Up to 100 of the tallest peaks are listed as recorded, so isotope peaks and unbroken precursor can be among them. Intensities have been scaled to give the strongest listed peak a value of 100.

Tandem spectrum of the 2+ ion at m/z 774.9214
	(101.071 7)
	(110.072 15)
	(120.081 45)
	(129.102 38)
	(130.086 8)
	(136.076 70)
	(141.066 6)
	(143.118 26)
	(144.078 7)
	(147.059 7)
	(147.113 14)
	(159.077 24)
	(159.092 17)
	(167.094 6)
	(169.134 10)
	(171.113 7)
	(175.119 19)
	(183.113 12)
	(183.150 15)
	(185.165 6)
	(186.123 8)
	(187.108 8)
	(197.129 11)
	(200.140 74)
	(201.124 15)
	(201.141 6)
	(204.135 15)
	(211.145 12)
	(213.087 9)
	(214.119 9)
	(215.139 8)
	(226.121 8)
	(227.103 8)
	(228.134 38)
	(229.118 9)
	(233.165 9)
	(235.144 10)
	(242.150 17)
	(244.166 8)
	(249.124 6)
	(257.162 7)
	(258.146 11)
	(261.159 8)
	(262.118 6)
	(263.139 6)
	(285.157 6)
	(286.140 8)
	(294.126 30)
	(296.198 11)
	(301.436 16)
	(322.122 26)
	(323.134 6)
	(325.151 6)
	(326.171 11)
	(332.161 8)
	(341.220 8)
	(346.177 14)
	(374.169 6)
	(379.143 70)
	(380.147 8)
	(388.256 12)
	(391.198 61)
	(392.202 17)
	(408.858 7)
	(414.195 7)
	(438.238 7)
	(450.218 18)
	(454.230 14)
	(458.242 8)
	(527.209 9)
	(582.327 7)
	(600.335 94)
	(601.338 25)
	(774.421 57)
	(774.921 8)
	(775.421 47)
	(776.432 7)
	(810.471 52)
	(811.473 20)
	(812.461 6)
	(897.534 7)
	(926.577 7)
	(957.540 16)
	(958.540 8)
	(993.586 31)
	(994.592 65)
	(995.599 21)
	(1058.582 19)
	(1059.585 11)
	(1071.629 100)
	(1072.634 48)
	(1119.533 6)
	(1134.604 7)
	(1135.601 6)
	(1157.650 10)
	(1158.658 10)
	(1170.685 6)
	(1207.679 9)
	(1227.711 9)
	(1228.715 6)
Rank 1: NLYVTFPIPDLQK picked at isotope +1 (90%)
Mods: none
Intensity explained: 44%
Bond coverage: 8 of 12
Measured neutral mass: 1547.828 Da (M+1 peak)
Order not shown by the fragments: N1-L2, P7-I8, P9-D10, L11-Q12
Peaks accounted for:
600.335: y5
200.140: a2
136.076: Y immonium
391.198: b3
774.421: precursor++
810.471: y7
120.081: F immonium
129.102: y1-H2O
228.134: b2
601.338: y5 isotope
811.473: y7 isotope
1058.582: y9
392.202: b3 isotope
957.540: y8
346.177: int(TFP)
454.230: int(PDLQ)
147.113: y1
388.256: y3
258.146: y2-NH3
326.171: int(IPD)
1059.585: y9 isotope
1157.650: y10
1158.658: y10 isotope
958.540: y8 isotope
774.921: precursor++ isotope
130.086: y1-NH3
582.327: y5-H2O
101.071: Q immonium
257.162: y2-H2O
201.141: a2 isotope
374.169: b3-NH3

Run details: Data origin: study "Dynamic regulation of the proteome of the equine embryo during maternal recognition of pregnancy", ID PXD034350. Organism: Equus caballus. Experimental condition: material: embryo (conceptus). Digestion enzyme: trypsin. Instrument: Q Exactive HF, HCD.